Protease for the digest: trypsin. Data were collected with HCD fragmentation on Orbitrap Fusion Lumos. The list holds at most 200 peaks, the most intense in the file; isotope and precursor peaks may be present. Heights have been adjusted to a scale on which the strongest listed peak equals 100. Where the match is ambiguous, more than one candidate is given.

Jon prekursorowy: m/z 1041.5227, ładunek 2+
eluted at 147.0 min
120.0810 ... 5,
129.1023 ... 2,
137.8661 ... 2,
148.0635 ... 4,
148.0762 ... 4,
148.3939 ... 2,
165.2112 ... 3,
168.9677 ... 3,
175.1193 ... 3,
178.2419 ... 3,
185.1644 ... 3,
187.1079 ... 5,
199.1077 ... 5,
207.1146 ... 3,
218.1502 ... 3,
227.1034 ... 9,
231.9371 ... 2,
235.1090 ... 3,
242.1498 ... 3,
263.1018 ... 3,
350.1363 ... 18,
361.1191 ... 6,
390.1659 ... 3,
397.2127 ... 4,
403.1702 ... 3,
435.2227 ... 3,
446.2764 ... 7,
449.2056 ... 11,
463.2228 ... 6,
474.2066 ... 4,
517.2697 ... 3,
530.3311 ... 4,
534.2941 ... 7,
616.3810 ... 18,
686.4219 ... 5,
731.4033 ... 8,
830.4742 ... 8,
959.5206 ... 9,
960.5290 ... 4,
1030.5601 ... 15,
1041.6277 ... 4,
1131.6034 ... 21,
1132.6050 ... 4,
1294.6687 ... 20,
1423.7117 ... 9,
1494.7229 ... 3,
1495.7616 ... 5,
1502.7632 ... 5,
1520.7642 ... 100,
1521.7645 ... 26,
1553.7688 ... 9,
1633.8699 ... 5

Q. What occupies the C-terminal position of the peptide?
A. Arginine, R.

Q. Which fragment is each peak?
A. 175.1193 [y1 +R], 446.2764 [y4 +GTL], 616.3810 [y6 +AV], 731.4033 [y7 +D], 830.4742 [y8 +V], 959.5206 [y9 +E], 1030.5601 [y10 +A], 1131.6034 [y11 +T], 1294.6687 [y12 +Y], 1423.7117 [y13 +E], 1520.7642 [y14 +P], 187.1079 [b2 +VS], 449.2056 [b4 +FD], 1502.7632 [y14-H2O], 199.1077 [int PE-CO], 207.1146 [int SF-CO], 227.1034 [int PE], 235.1090 [int SF], 263.1018 [int FD], 350.1363 [int SFD], 390.1659 [int PEY], 463.2228 [int SFDL], 120.0810 [imm(F)], 960.5290 [y9 isotope], 1132.6050 [y11 isotope], 1521.7645 [y14 isotope]

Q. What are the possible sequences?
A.
1) VSFDLPEYTAEVDAVGTLR (99%)